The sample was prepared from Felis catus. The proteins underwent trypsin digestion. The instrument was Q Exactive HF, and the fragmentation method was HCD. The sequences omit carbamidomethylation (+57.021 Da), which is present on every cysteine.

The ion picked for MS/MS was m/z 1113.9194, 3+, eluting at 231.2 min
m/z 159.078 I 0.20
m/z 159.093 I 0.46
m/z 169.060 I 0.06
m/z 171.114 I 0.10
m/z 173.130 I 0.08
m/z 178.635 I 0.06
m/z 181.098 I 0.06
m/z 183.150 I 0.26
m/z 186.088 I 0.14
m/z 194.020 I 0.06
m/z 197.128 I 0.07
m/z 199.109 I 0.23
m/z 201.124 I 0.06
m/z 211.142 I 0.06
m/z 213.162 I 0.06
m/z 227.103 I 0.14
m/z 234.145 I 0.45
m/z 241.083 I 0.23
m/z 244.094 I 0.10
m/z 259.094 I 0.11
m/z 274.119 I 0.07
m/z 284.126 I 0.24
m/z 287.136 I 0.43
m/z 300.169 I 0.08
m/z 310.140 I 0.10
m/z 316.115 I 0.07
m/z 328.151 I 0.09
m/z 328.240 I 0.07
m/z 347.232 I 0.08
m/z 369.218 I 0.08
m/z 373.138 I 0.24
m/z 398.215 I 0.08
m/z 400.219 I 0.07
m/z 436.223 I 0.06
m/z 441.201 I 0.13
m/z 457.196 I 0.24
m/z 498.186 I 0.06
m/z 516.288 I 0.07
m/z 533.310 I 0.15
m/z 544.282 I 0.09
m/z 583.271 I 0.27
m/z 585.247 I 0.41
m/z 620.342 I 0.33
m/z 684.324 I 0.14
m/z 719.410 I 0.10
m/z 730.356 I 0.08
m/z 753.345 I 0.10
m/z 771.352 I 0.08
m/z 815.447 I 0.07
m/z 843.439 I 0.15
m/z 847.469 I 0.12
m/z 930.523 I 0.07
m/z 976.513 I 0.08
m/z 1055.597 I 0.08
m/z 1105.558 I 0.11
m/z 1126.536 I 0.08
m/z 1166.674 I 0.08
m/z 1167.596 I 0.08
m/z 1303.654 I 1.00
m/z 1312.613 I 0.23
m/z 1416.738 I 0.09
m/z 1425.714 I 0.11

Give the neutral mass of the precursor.
3338.736 Da [(m/z − 1.00728) × 3].

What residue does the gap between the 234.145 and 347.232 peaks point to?
The spacing of 113.087 matches leucine or isoleucine (L/I), whose residue mass is 113.084.

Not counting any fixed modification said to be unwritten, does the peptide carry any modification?
No reportable modification.

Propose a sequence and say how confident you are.
GGEEPLPEGLFWLLVTGQIPTEEQVSWLSK
Est. probability: 99%

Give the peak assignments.
| m/z | ion |
|---|---|
| 1303.65 | y11 |
| 159.09 | imm. W |
| 234.15 | y2 |
| 287.14 | TGQ internal |
| 620.34 | y5 |
| 583.27 | b6 |
| 373.14 | b4 |
| 284.13 | PEG internal |
| 457.20 | PTEE internal |
| 241.08 | EE-H2O internal |
| 1312.61 | b12 |
| 199.11 | PT internal |
| 159.08 | TG internal |
| 533.31 | y4 |
| 186.09 | GQ internal |
| 227.10 | EP internal |
| 684.32 | PTEEQV internal |
| 847.47 | y7 |
| 259.09 | EE internal |
| 1425.71 | b13 |
| 1105.56 | y9 |
| 244.09 | b3 |
| 171.11 | GL internal |
| 719.41 | y6 |
| 310.14 | PTE-H2O internal |
| 544.28 | y9-H2O 2+ |
| 328.15 | PTE internal |
| 1416.74 | y12 |
| 173.13 | VT-CO internal |
| 347.23 | y3 |
| 730.36 | PEGLFW internal |
| 1126.54 | b11 |
| 976.51 | y8 |
| 300.17 | WL internal |
| 516.29 | y4-NH3 |
| 274.12 | SW internal |
| 400.22 | TGQI internal |
| 316.12 | GEE internal |
| 201.12 | VT internal |
| 213.16 | LV internal |
| 181.10 | PT-H2O internal |

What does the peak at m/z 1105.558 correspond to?
m/z 1105.558 is identified as y9, representing the last 9 residues (EEQVSWLSK), charge 1+.